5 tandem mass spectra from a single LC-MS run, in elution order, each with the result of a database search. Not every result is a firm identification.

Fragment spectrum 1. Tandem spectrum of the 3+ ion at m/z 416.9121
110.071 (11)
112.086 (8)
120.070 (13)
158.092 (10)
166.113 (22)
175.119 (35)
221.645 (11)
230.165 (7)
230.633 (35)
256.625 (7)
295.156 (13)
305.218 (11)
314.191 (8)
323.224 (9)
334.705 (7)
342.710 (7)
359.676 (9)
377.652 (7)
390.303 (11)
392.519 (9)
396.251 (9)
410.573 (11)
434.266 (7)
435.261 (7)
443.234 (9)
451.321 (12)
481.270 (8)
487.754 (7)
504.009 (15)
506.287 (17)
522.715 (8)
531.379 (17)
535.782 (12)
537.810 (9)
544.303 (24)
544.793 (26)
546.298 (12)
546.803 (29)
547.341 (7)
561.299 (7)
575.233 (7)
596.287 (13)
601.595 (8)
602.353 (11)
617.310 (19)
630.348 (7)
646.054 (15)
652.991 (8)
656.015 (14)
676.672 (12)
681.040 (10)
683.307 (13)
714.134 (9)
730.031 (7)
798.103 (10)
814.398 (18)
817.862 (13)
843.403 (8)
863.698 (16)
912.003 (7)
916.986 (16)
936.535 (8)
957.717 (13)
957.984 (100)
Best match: [TMTpro]-LLEEERR (confidence 80%); another sequence or form (confidence 20%)
Assignments: 112.086 imm. R-NH3, 158.092 y1-NH3, 166.113 y2 2+, 175.119 y1, 230.633 y3 2+, 295.156 y4 2+, 314.191 y2-NH3, 359.676 y5 2+, 390.303 a1, 443.234 y3-NH3, 531.379 b2, 537.810 b6 2+, 814.398 y6-NH3

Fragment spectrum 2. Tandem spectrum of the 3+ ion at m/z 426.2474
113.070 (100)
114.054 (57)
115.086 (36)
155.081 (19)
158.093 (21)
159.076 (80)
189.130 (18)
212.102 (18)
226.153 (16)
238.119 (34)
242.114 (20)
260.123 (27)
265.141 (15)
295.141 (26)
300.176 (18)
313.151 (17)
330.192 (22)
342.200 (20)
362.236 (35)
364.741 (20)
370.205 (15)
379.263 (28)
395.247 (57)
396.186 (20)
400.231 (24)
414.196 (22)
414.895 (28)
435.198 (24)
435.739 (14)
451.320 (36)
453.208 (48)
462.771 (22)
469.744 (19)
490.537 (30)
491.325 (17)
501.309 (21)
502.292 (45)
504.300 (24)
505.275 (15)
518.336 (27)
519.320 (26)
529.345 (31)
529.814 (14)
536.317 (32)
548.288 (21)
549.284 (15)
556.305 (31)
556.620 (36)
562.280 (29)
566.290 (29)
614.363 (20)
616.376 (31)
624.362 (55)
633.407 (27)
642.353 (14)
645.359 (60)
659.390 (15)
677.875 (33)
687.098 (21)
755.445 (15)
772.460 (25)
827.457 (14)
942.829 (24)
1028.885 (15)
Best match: unknown

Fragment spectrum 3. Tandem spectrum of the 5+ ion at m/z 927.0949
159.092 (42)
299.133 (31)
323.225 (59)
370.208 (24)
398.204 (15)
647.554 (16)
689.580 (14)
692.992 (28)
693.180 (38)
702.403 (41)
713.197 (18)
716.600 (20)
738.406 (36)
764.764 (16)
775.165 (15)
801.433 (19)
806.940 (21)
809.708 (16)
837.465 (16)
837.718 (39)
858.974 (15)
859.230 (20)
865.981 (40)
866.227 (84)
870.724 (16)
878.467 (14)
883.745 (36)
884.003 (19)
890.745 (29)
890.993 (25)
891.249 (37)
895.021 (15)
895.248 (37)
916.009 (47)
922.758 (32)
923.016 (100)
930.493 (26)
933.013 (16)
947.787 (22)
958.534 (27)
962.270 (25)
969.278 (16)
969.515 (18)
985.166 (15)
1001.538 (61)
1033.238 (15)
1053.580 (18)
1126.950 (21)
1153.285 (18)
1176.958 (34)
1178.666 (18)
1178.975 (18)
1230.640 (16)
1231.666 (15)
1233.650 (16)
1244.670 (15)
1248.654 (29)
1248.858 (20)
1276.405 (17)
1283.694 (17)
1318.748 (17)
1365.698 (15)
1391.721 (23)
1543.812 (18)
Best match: unassigned

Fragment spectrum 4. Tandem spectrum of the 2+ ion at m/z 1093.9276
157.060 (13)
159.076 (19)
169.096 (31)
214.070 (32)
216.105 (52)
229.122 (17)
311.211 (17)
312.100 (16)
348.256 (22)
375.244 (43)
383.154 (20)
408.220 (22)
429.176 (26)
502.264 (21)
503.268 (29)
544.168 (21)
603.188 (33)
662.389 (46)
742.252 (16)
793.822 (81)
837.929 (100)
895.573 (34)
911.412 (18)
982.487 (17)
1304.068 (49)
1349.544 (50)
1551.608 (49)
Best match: no peptide assigned

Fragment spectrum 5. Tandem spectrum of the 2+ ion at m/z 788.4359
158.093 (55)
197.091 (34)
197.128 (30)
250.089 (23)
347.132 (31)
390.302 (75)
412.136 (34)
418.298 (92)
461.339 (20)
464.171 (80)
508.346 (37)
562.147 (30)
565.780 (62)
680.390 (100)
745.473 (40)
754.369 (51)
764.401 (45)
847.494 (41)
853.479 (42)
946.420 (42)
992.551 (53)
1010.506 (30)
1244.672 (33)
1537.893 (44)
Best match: no confident match

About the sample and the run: Sample: Homo sapiens. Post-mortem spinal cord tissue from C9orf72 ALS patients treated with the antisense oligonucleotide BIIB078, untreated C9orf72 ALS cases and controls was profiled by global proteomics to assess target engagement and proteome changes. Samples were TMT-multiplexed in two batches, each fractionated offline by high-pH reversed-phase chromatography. Conditions of this sample: run type: fraction series; material: spinal cord tissue; extract: high-pH reversed-phase peptide fraction; fraction: 57. The protease used was trypsin. How were the spectra acquired? On Orbitrap Astral, using HCD.